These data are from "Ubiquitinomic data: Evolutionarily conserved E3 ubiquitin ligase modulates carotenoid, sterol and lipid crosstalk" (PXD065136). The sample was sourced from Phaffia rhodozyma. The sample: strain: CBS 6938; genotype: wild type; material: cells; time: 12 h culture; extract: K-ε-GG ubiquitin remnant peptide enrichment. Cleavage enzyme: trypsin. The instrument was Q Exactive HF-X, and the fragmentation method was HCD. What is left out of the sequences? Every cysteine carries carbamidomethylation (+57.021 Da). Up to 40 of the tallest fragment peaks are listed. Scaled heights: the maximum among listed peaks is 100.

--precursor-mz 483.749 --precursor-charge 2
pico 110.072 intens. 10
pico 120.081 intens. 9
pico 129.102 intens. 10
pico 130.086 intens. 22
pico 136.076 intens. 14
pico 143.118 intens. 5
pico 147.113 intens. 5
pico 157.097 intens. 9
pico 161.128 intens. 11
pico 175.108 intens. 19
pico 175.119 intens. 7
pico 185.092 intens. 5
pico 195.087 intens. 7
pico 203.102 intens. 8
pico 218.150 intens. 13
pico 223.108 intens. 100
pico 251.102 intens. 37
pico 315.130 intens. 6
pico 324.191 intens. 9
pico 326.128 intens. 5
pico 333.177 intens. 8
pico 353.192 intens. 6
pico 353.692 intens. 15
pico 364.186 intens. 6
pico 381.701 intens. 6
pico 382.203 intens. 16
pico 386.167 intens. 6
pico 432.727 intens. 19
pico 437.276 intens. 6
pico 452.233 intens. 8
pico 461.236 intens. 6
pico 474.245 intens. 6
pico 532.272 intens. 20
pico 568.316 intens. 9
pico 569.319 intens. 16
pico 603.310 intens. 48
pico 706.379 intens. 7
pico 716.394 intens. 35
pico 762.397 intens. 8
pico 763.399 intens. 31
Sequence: SYIAAQDAK (firm)
PTMs: none
Calculated monoisotopic mass: 965.4818 Da
Cleavages seen: 7 of 8
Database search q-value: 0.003
Precursor neutral mass: 965.483 Da
Cleavage: one end was not made by the enzyme
Peak labels:
y1-H2O 129.102
y1-NH3 130.086
imm. Y 136.076
y1 147.113
y2 218.150
a2 223.108
b2 251.102
int(AQD) 315.130
y3 333.177
b3 364.186
int(AAQD) 386.167
y4 461.236
y5 532.272
y6 603.310
y7 716.394